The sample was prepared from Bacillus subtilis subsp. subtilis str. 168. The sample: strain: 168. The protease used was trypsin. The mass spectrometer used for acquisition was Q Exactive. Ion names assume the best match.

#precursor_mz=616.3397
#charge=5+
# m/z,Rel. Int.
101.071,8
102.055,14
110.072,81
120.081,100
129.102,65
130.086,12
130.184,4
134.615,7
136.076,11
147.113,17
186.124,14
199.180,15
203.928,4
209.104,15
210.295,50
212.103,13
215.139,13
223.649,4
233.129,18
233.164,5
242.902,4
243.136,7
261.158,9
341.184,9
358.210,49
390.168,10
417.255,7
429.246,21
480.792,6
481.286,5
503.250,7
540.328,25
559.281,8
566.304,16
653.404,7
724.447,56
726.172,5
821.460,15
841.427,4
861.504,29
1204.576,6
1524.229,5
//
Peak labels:
147.113	y1
261.158	y2
358.210	y3
429.246	y4
566.304	y5
841.427	y7
1204.576	y10
540.328	b5
653.404	b6
724.447	b7
861.504	b8
480.792	b9²⁺
129.102	y1-H2O
130.086	y1-NH3
341.184	y3-NH3
186.124	internal-GK
209.104	internal-AH
212.103	internal-PN
215.139	internal-EI-CO
243.136	internal-EI
390.168	internal-PYE
503.250	internal-PYEI
101.071	immonium Q
102.055	immonium E
110.072	immonium H
120.081	immonium F
136.076	immonium Y
Matches: {"GRLNVLAHVLGKPYEIIFSEFQHAPNK": 0.90}
Mods: none; Elemental formula: C143H221N39O37; Theoretical neutral mass: 3076.6611 Da; Intensity explained: 80%; Bond coverage: 12 of 26; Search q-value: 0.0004; Measured neutral mass: 3076.662 Da